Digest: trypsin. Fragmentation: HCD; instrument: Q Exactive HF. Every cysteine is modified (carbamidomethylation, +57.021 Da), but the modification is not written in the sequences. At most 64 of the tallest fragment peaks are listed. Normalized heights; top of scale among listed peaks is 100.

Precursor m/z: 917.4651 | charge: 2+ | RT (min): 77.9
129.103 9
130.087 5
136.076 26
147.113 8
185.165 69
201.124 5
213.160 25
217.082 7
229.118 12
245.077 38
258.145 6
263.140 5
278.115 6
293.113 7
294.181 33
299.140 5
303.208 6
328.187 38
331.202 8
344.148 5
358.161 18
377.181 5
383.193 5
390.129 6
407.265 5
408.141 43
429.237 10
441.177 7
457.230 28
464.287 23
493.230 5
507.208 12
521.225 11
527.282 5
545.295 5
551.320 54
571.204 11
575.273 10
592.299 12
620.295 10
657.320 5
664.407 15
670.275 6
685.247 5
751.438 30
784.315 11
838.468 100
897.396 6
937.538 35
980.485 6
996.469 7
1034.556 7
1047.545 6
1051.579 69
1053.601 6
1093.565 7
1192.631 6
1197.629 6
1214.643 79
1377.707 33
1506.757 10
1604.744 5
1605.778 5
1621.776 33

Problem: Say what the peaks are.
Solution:
y1 +K: 147.113
y2 +F: 294.181
y3 +I: 407.265
y4 +G: 464.287
y5 +S: 551.320
y6 +I: 664.407
y7 +S: 751.438
y8 +S: 838.468
y9 +V: 937.538
y10 +N: 1051.579
y11 +Y: 1214.643
y12 +Y: 1377.707
y13 +E: 1506.757
y14 +D: 1621.776
b2 +VI: 213.160
b3 +D: 328.187
b4 +E: 457.230
b5 +Y: 620.295
b7 +YN: 897.396
b8 +V: 996.469
y1-H2O: 129.103
y1-NH3: 130.087
y10-NH3: 1034.556
y14-NH3: 1604.744
a2: 185.165
a4: 429.237
a5: 592.299
int. SI: 201.124
int. DE-CO: 217.082
int. ID: 229.118
int. DE: 245.077
int. ISG: 258.145
int. YN: 278.115
int. EY: 293.113
int. IDE: 358.161
int. YNV: 377.181
int. DEY-H2O: 390.129
int. DEY: 408.141
int. YYN: 441.177
int. IDEY: 521.225
int. DEYY: 571.204
immonium Y: 136.076

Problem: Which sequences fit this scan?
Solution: VIDEYYNVSSISGIFK 99%

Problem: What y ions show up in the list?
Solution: y1, y2, y3, y4, y5, y6, y7, y8, y9, y10, y11, y12, y13 and y14.